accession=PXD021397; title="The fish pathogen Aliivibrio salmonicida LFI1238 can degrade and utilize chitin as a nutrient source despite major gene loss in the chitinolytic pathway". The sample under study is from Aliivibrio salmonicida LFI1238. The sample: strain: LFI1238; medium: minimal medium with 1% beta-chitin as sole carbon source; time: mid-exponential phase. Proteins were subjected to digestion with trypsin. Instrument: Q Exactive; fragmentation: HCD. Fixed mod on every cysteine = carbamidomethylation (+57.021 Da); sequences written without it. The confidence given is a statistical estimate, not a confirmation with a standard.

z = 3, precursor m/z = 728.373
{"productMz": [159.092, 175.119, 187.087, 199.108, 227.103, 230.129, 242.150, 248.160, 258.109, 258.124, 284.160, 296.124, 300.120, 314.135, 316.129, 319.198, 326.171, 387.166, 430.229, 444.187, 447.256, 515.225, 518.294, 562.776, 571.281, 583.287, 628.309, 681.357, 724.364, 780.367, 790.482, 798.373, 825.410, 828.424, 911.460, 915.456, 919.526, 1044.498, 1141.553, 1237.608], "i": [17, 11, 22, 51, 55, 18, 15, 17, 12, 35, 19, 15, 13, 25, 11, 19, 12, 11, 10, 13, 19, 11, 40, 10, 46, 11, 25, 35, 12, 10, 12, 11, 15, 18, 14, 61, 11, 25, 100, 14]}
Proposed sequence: AWEQLSTLLPESFYAQATK - 99%
PTMs: none | Bond coverage: 13 of 18 | From protein: Zinc-binding alcohol dehydrogenase (VSAL_I2972, B6EGU0) | Organism: Aliivibrio salmonicida | Order not fixed by the main ion series: A1-W2, S6-L9, T18-K19
Peak annotations: {"y2": 248.160, "y3": 319.198, "y4": 447.256, "y5": 518.294, "y6": 681.357, "y7": 828.424, "y8": 915.456, "y9": 1044.498, "y10": 1141.553, "y10^2": 571.281, "b2": 258.124, "b3": 387.166, "b4": 515.225, "b5": 628.309, "y4-NH3": 430.229, "y11-NH3": 1237.608, "b7-H2O": 798.373, "b8-H2O": 911.460, "a2": 230.129, "internal PE-CO": 199.108, "internal PE": 227.103, "internal QL": 242.150, "internal EQ": 258.109, "internal PES-H2O": 296.124, "internal PES": 314.135, "internal WE": 316.129, "internal WEQ": 444.187, "imm W": 159.092}